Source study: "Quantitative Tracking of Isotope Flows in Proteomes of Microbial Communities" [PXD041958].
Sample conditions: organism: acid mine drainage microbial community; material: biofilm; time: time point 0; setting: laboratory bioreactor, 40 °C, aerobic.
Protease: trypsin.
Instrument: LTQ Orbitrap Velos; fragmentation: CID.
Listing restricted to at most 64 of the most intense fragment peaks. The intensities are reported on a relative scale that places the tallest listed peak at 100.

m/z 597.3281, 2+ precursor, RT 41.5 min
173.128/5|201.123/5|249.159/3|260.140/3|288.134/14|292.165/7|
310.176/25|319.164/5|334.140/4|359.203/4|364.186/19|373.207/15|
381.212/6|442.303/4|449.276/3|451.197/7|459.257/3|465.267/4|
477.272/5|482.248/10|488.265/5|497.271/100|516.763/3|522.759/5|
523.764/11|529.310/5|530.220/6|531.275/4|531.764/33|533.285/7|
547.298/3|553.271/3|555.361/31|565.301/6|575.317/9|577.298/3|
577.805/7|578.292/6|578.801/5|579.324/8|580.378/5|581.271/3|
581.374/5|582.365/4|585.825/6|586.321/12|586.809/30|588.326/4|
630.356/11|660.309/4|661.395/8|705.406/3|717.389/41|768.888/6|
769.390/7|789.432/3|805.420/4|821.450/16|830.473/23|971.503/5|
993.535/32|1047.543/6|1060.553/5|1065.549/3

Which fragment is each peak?
y3 (373.21), y4 (529.31), y5 (630.36), y6 (717.39), y7 (830.47), y8 (993.54), y8²⁺ (497.27), b2 (201.12), b3 (364.19), b4 (477.27), b7 (821.45), b9 (1047.54), y8-H2O²⁺ (488.27), b4-H2O (459.26), a2 (173.13), a4 (449.28), parent-H2O²⁺ (588.33)

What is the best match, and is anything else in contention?
TVYLSTRPEK, high, 99%

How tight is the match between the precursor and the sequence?
That is an error of -3.0 ppm, since the calculated m/z is 597.3299.

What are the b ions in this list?
b2, b3, b4, b7 and b9.

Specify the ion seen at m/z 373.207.
The ion observed at m/z 373.207 is y3. It represents the last 3 residues (PEK), charge 1+.

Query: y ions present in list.
y3, y4, y5, y6, y7 and y8.